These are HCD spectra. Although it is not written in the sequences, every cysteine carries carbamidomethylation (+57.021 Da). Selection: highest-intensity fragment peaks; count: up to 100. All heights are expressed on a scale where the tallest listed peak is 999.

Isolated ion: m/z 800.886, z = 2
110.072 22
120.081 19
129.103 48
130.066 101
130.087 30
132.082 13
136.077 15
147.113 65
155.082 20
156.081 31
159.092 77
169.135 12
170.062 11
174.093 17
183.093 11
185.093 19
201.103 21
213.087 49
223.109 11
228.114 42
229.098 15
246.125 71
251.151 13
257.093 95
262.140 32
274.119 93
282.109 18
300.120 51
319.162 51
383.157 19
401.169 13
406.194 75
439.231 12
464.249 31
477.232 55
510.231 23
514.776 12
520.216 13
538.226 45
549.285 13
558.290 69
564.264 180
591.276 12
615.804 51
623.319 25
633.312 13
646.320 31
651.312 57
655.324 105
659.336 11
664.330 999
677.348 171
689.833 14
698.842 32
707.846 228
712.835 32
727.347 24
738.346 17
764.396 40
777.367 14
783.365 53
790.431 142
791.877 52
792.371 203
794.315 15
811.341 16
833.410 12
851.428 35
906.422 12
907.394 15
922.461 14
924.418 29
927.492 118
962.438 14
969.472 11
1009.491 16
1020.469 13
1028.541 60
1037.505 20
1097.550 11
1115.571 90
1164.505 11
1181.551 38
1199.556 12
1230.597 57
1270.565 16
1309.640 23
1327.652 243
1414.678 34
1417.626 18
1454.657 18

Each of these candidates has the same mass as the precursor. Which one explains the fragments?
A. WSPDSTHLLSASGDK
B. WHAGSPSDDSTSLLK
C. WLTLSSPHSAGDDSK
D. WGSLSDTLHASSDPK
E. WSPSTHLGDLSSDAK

A fits best. How many b and y ions match? 25 for A, 4 for B, 7 for C, 4 for D and 12 for E.

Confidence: firm
Labelled peaks: 664.330 y13(2+), 1327.652 y13, 707.846 y14(2+), 792.371 p-NH3(2+), 564.264 y6, 677.348 y7, 790.431 y8, 927.492 y9, 655.324 y13-H2O(2+), 274.119 b2, 1115.571 y11, 159.092 imm. W, 406.194 y4, 246.125 a2, 558.290 y11(2+), 147.113 y1, 1028.541 y10, 651.312 internal PDSTHL, 1230.597 y12, 477.232 y5, 791.877 p-H2O(2+), 615.804 y12(2+), 300.120 internal SPD, 319.162 y3, 213.087 internal PD, 129.103 y1-H2O, 538.226 internal PDSTH, 1414.678 y14, 698.842 y14-H2O(2+), 262.140 y2, 464.249 y9(2+), 130.087 y1-NH3, 924.418 b8, 1309.640 y13-H2O, 110.072 imm. H, 1037.505 b9, 185.093 internal SP, 282.109 internal SPD-H2O, 1454.657 b14, 811.341 b7, 401.169 internal PDST, 251.151 internal HL, 549.285 y11-H2O(2+), 439.231 internal STHL, 514.776 y10(2+), 659.336 y7-H2O